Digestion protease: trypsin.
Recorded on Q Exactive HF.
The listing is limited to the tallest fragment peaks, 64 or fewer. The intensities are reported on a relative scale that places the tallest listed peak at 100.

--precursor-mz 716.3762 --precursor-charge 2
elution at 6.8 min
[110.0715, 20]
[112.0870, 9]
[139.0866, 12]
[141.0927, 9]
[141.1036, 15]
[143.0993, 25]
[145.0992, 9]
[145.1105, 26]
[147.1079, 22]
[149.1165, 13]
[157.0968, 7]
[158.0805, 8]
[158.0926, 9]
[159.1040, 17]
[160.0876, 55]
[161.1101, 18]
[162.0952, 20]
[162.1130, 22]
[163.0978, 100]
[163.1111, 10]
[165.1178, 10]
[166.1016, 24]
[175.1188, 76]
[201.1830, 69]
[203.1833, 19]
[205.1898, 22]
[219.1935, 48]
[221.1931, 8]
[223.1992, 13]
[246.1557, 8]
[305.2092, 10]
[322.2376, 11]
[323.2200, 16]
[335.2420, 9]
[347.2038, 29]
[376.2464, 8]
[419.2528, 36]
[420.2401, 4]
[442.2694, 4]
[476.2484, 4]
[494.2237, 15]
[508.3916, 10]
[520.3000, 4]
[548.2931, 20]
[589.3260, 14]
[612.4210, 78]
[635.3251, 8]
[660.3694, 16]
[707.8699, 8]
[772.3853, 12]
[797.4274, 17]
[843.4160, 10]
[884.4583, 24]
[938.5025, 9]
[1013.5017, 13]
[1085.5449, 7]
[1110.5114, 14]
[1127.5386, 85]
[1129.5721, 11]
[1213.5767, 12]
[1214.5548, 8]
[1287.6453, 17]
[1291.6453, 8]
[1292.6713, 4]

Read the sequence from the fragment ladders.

The precursor's neutral mass is 1430.738 Da, given m/z 716.3762 and charge 2+.

For the y series, read from the C-terminus and start from water plus a proton (19.018):
y1 175.1188: +156.1010 = R
y2 246.1557: +71.0369 = A
y3 347.2038: +101.0481 = T
y4 476.2484: +129.0446 = E
y5 589.3260: +113.0776 = L/I
y6 660.3694: +71.0434 = A
y7 797.4274: +137.0580 = H
y8 884.4583: +87.0309 = S
y9 1013.5017: +129.0434 = E
Interval from the last y ion to the full peptide (MH+): 418.24 = N with the terminal +304.21

b ladder from the N-terminus, baseline proton = 1.007:
b1 419.2528: +418.2455 = N with the terminal +304.21
b2 548.2931: +129.0403 = E
b3 635.3251: +87.0320 = S
b4 772.3853: +137.0602 = H
b5 843.4160: +71.0307 = A
b7 1085.5449: +242.1289 = a mass that would fit E + L/I
Delta (MH+ - H2O - last b): 328.19 = residues not identified by this step

[+304.2054]-NESHAIETAR, calculated mass 1430.742 Da, is the peptide that was matched. Note that the steps do not separate L from I.

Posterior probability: 99%
Marked peaks: 110.0715 [imm. H], 112.0870 [imm. R-NH3], 158.0926 [y1-NH3], 175.1188 [y1], 246.1557 [y2], 347.2038 [y3], 419.2528 [b1], 476.2484 [y4], 520.3000 [a2], 548.2931 [b2], 589.3260 [y5], 635.3251 [b3], 660.3694 [y6], 707.8699 [precursor-NH3++], 772.3853 [b4], 797.4274 [y7], 843.4160 [b5], 884.4583 [y8], 938.5025 [b6-H2O], 1013.5017 [y9], 1085.5449 [b7]